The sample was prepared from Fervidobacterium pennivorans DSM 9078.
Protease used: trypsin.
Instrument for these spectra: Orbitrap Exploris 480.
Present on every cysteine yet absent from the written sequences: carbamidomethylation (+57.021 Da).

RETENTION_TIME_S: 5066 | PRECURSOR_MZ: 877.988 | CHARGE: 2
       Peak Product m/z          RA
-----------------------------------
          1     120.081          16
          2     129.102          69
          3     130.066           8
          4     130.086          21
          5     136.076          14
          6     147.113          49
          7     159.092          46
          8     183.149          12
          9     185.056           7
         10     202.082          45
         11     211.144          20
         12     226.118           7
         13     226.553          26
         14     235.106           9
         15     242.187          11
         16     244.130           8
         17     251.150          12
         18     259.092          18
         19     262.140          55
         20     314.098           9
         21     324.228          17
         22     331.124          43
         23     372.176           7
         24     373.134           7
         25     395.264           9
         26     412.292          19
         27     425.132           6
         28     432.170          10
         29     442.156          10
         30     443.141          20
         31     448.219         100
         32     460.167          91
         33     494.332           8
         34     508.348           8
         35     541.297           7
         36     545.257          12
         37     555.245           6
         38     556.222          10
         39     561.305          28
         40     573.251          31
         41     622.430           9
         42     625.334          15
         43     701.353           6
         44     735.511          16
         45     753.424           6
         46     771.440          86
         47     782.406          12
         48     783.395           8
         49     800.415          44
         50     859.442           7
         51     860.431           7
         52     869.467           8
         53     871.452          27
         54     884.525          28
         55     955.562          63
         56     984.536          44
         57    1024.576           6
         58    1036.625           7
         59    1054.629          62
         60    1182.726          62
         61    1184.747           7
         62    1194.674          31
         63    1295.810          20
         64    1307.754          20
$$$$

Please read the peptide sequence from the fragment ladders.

Charge 2+ and m/z 877.988 put the neutral mass of the precursor at 1753.961 Da.

y ladder (C-terminus first), start = water + proton (19.018):
y1 147.113: +128.095 = K
y2 262.140: +115.027 = D
y3 448.219: +186.079 = W
y4 561.305: +113.086 = L/I
y6 771.440: +210.135 = a mass that would fit L/I + P
y7 884.525: +113.085 = L/I
y8 955.562: +71.037 = A
y9 1054.629: +99.067 = V
y10 1182.726: +128.097 = K
y11 1295.810: +113.084 = L/I
Taking the last y ion from MH+ leaves 459.16 = a gap that this step does not resolve

Beginning at a proton (1.007), read the b ions from the N-terminus:
b2 202.082: +201.075 = a mass that would fit N + S
b3 331.124: +129.042 = E
b4 460.167: +129.043 = E
b5 573.251: +113.084 = L/I
b6 701.353: +128.102 = K
b7 800.415: +99.062 = V
b8 871.452: +71.037 = A
b9 984.536: +113.084 = L/I
b11 1194.674: +210.138 = a mass that would fit L/I + P
b12 1307.754: +113.080 = L/I
What remains between the final b ion and the whole peptide (MH+, less water)? 429.20 = a gap that this step does not resolve

These singly charged ions give only part of the sequence: <gap 201.075>EELKVAL<gap 210.138>LWDK. Any L could be I.

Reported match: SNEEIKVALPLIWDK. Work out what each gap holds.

201.075 = SN (calculated 201.075)
210.138 = PL (calculated 210.137)
The whole peptide comes to 1753.961 Da, against 1753.961 measured.

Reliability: 99%
Fragment assignments: y1 (147.113); y2 (262.140); y3 (448.219); y4 (561.305); y6 (771.440); y7 (884.525); y8 (955.562); y9 (1054.629); y10 (1182.726); y11 (1295.810); b2 (202.082); b3 (331.124); b4 (460.167); b5 (573.251); b6 (701.353); b7 (800.415); b8 (871.452); b9 (984.536); b10 2+ (541.297); b11 (1194.674); b12 (1307.754); y1-H2O (129.102); y1-NH3 (130.086); y2-H2O (244.130); y6-H2O (753.424); y9-H2O (1036.625); b2-NH3 (185.056); b3-NH3 (314.098); b4-H2O (442.156); b4-NH3 (443.141); b5-H2O (555.245); b5-NH3 (556.222); b7-H2O (782.406); b7-NH3 (783.395); a4 (432.170); a5 (545.257); precursor-NH3 2+ (869.467); internal LP-CO (183.149); internal LP (211.144); internal IK (242.187); internal EE (259.092); internal LPL (324.228); internal EEI (372.176); internal NEE (373.134); internal ALPL (395.264); internal IKVA (412.292); internal PLIWD (625.334); W immonium (159.092)